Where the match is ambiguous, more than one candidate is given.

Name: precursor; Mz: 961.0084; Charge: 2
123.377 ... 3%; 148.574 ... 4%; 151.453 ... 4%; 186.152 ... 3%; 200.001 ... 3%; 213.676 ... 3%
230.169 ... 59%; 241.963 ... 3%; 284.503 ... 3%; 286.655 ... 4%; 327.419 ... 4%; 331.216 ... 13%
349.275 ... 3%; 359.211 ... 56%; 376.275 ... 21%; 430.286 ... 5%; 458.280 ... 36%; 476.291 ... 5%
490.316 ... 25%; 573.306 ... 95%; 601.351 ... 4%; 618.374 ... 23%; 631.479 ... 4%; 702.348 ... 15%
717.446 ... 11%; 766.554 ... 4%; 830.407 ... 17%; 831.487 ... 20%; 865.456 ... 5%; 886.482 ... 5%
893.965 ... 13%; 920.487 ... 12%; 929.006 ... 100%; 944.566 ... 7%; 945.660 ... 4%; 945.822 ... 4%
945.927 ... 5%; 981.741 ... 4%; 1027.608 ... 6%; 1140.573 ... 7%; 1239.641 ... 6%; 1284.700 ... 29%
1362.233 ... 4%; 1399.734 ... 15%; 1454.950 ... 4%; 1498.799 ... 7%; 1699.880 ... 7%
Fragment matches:
230.17 → cleaved tag
331.22 → a1
359.21 → b1
376.28 → y1
430.29 → a2
458.28 → b2
490.32 → y2
573.31 → b3
601.35 → y3-NH3
618.37 → y3
702.35 → b4
717.45 → y4
830.41 → b5
831.49 → y5
929.01 → parent-CH4SO++
944.57 → y6
1027.61 → y7-CH4SO
1140.57 → b8-CH4SO
1239.64 → b9-CH4SO
1284.70 → y9-CH4SO
1399.73 → y10-CH4SO
1498.80 → y11-CH4SO
Matches:
1. (tmt)-EVDEQM(ox)LNVQNK(tmt): 99%
Precursor error: -0.3 ppm
Matched intensity: 83%
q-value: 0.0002
From protein: Tubulin beta-1/beta-2 chain (TUBB1, P04690)
Location: 325-336
Order not shown by the fragments: none

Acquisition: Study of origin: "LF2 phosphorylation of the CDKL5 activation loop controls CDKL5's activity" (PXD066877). The sample under study is from Chlamydomonas reinhardtii. Sample conditions: method: TMT 6-plex, Q Exactive Plus. Cleavage enzyme: trypsin. Tandem mass spectra were obtained by HCD.